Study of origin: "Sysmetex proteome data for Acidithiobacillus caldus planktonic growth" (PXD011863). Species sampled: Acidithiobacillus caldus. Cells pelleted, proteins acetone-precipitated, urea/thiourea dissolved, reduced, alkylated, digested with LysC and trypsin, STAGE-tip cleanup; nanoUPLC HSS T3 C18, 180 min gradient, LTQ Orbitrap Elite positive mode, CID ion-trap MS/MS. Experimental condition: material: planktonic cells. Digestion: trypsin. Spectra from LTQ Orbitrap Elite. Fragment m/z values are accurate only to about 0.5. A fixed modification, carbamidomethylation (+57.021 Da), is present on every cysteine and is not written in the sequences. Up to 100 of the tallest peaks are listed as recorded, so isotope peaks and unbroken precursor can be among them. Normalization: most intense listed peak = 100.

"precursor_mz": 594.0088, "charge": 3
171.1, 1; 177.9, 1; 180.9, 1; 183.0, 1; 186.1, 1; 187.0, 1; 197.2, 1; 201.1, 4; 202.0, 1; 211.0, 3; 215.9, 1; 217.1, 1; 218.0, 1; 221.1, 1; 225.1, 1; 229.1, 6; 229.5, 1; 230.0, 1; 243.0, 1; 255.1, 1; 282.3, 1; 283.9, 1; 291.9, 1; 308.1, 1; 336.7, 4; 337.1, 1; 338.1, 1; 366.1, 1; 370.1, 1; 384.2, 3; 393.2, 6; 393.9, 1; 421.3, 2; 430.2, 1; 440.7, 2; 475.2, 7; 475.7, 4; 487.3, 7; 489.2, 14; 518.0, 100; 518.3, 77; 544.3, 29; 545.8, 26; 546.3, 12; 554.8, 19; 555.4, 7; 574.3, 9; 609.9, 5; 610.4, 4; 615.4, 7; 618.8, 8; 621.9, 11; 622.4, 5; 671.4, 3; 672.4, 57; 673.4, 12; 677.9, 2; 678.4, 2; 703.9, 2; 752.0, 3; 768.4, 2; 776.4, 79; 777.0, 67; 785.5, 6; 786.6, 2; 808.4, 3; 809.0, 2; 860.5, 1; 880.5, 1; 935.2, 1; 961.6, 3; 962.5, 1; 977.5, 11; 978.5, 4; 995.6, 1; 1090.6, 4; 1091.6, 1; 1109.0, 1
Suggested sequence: EVPLVRDWLGAGGAVLK
Assignment confidence: 99%
Modified residues: none; Elemental formula: C82H134N22O22; Error: +0.1 ppm; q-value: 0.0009; From protein: Phosphoglycerate kinase (pgk, A0A1E7YWR9); Position in protein: 89-105; Order not fixed by the main ion series: E1-V2, P3-L4, R6-W8, G13-K17
Peak labels:
201.1: a2
229.1: b2
336.7: y8²⁺
393.2: y9²⁺
487.3: y5
489.2: b8-H2O²⁺
518.0: y15³⁺
544.3: y6
545.8: b9-H2O²⁺
554.8: b9²⁺
574.3: b10-H2O²⁺
609.9: b11-H2O²⁺
615.4: y7
618.8: b11²⁺
621.9: y12²⁺
671.4: y13²⁺
672.4: y8
673.4: y8+i
752.0: b15-H2O²⁺
776.4: y15²⁺
785.5: y9
786.6: y9+i
808.4: b16-H2O²⁺
977.5: b8-H2O
1090.6: b9-H2O
1091.6: b9-H2O+i